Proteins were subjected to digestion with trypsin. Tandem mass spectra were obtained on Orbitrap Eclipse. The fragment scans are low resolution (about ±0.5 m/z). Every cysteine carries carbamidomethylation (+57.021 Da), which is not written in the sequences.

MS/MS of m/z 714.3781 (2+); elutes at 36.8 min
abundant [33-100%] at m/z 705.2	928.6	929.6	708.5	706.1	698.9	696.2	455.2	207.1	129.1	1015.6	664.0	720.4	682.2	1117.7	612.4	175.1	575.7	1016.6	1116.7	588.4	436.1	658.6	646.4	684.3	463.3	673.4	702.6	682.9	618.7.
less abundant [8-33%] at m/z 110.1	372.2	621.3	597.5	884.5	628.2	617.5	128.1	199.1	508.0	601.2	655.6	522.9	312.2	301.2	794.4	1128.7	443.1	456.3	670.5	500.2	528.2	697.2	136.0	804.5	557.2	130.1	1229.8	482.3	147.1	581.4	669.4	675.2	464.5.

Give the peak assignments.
[(175.1, "y1"), (199.1, "b2"), (312.2, "b3"), (482.3, "b5-18"), (500.2, "b5"), (588.4, "y5"), (597.5, "b6"), (664.0, "y13^2"), (669.4, "y6-18"), (670.5, "y6-17"), (684.3, "b7"), (705.2, "parent-18^2"), (928.6, "y9"), (1015.6, "y10"), (1116.7, "y11"), (1229.8, "y12")]

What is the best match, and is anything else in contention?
{"TPLTSPSGVVGQER": 0.99}

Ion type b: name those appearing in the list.
b2, b3, b5, b6 and b7.